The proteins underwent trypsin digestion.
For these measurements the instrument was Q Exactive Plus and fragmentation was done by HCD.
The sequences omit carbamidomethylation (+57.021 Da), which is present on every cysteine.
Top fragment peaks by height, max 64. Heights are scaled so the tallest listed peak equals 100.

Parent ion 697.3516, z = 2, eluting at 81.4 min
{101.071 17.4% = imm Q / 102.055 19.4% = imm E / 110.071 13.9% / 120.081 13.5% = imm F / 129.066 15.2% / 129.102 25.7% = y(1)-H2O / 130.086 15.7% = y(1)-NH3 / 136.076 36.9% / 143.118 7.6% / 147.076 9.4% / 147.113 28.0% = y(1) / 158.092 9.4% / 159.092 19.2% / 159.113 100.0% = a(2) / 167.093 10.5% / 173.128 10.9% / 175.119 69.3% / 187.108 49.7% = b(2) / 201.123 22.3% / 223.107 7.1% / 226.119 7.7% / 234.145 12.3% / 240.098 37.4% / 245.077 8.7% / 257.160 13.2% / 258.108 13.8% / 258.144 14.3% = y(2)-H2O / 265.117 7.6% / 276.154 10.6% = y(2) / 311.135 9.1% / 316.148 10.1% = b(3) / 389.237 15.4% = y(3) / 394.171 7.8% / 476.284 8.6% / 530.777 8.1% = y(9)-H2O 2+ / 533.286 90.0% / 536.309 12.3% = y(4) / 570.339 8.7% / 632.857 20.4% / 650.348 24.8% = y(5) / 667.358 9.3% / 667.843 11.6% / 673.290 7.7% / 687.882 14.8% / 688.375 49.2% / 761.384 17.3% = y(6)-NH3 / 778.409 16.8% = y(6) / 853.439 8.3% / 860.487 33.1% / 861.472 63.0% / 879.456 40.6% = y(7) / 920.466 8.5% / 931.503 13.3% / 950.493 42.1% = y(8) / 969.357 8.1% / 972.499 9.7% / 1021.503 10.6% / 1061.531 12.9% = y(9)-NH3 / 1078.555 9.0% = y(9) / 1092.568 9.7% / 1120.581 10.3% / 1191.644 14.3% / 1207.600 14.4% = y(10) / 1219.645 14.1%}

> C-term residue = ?
Lysine, i.e. K.

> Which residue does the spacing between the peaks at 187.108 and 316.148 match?
The spacing comes out at 129.040. That corresponds to glutamate (E), residue mass 129.043.

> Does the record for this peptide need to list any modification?
None.

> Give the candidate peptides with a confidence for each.
SVEQATQNFLEK, 99%